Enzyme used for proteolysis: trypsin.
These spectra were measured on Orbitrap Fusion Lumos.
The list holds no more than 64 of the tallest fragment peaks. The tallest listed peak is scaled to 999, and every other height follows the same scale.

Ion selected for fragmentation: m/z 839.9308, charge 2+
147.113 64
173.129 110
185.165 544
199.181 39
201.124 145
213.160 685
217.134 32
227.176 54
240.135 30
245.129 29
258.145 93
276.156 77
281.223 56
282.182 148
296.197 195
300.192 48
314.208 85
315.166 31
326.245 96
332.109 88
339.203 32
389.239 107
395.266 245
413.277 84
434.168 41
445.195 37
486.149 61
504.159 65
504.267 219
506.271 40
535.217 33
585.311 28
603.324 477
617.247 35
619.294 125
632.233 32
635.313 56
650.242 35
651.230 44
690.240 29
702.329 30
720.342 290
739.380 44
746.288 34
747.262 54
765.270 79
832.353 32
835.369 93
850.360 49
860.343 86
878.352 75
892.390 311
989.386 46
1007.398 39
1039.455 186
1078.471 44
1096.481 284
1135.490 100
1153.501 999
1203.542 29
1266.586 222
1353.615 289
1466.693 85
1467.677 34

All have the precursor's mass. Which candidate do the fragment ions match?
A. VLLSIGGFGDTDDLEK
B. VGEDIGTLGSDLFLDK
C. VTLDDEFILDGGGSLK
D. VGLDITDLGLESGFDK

A, peptide VLLSIGGFGDTDDLEK. b and y ions matched to peaks: 17 for A, 2 for B, 3 for C and 1 for D.

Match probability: 99%
Annotation: 147.113 y1 | 173.129 internal LS-CO | 185.165 a2 | 199.181 internal LL-CO | 201.124 internal LS | 213.160 b2 | 227.176 internal LL | 258.145 y2-H2O | 276.156 y2 | 296.197 internal LLS-H2O | 314.208 internal LLS | 315.166 internal SIGG | 326.245 b3 | 332.109 internal DTD | 389.239 y3 | 395.266 b4-H2O | 413.277 b4 | 445.195 internal TDDL | 504.267 y4 | 619.294 y5 | 702.329 y6-H2O | 720.342 y6 | 835.369 y7 | 892.390 y8 | 1039.455 y9 | 1078.471 y10-H2O | 1096.481 y10 | 1135.490 y11-H2O | 1153.501 y11 | 1266.586 y12 | 1353.615 y13 | 1466.693 y14